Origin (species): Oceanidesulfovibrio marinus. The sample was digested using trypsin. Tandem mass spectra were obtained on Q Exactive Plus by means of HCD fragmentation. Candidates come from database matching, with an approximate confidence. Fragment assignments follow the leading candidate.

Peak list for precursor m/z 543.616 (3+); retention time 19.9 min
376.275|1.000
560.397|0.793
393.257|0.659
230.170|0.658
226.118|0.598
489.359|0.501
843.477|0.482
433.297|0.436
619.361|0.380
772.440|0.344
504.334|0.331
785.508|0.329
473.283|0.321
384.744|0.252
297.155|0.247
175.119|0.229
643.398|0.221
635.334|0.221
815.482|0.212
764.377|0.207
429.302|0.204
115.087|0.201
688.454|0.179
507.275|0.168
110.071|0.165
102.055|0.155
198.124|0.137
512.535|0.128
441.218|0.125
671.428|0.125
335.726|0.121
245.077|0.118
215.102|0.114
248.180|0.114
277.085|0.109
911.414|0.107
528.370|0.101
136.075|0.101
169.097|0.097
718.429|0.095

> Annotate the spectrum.
- 102.055: E immonium
- 136.075: Y immonium
- 230.170: intact tag
- 376.275: y1
- 433.297: y2
- 504.334: y3
- 507.275: b2
- 619.361: y4
- 635.334: b3
- 718.429: y5
- 764.377: b4
- 911.414: b5

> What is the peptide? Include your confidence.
{"[TMT6plex]-NYQEM[Oxidation]VDAGK[TMT6plex]": "very strong, 99%"}

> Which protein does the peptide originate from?
2Fe-2S iron-sulfur cluster binding domain-containing protein (E8L03_11880, A0ABX6NH41), residues 728 to 737 (not unique: other genes encoding it, 1).

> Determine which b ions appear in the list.
b2, b3, b4 and b5.

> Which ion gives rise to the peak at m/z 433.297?
The ion observed at m/z 433.297 is y2. It represents the last 2 residues (GK), charge 1+.

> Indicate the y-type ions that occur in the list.
y1, y2, y3, y4 and y5.